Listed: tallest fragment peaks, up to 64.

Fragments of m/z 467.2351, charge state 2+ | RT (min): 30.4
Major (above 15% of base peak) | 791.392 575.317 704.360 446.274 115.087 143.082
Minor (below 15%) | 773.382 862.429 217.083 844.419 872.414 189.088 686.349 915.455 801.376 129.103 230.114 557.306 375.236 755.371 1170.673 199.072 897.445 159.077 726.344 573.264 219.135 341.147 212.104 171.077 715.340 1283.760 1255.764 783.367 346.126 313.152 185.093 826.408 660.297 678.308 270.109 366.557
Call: AASEEARSL
Confidence: 0.99
Mods: none
Precursor mass error: -0.7 ppm
Explained intensity: 85%
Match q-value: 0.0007
Neutral mass: 932.456 Da
Stretches of unproven order: S8-L9
Identified fragments: 115.09 (a2); 143.08 (b2); 159.08 (internal-AS); 189.09 (internal-SE-CO); 199.07 (internal-SE-H2O); 212.10 (b3-H2O); 217.08 (internal-SE); 219.14 (y2); 230.11 (b3); 341.15 (b4-H2O); 346.13 (internal-SEE); 375.24 (y3); 446.27 (y4); 557.31 (y5-H2O); 575.32 (y5); 686.35 (y6-H2O); 704.36 (y6); 715.34 (b7); 773.38 (y7-H2O); 791.39 (y7); 844.42 (y8-H2O); 862.43 (y8)

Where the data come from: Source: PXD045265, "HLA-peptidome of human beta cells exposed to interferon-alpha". Material from Homo sapiens was analysed. Immunopeptidomics of the human ECN90 beta-cell line, resting or exposed to interferon-alpha, to see how the cytokine changes the HLA class I peptide repertoire. Only interferon-alpha-treated runs are present in this subset, with biological replicates split into odd and even HPLC fractions. Recorded for this sample: strain: ECN90 beta-cell line; material: pancreatic beta cells; treatment: interferon-alpha; fraction: odd HPLC fractions pool. Was there a digestion step? No, the peptides were measured without protease treatment. Instrument = Q Exactive HF.